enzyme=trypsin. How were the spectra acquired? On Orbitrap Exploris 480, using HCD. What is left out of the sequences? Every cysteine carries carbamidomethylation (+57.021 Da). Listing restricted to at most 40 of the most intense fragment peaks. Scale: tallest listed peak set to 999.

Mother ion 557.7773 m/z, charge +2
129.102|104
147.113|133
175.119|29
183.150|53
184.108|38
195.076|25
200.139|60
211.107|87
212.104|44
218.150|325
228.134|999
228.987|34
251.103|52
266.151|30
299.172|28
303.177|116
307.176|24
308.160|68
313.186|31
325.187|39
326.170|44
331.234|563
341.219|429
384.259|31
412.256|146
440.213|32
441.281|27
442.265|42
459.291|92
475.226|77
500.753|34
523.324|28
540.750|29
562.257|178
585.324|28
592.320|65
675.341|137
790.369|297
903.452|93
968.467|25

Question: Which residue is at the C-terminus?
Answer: Arginine, i.e. R.

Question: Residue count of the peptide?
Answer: The peptide has 11 residues.

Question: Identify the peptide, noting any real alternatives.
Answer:
1. NPLDLSGDAGR | 0.99

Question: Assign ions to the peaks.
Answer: 175.119 -> y1, 303.177 -> y3, 475.226 -> y5, 562.257 -> y6, 675.341 -> y7, 790.369 -> y8, 903.452 -> y9, 500.753 -> y10^2, 212.104 -> b2, 325.187 -> b3, 440.213 -> b4, 195.076 -> b2-NH3, 307.176 -> b3-H2O, 308.160 -> b3-NH3, 184.108 -> a2, 326.170 -> int(PLD)

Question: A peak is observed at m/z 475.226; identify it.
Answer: The ion at m/z 475.226 is y5, corresponding to the last 5 residues (GDAGR), charge 1+.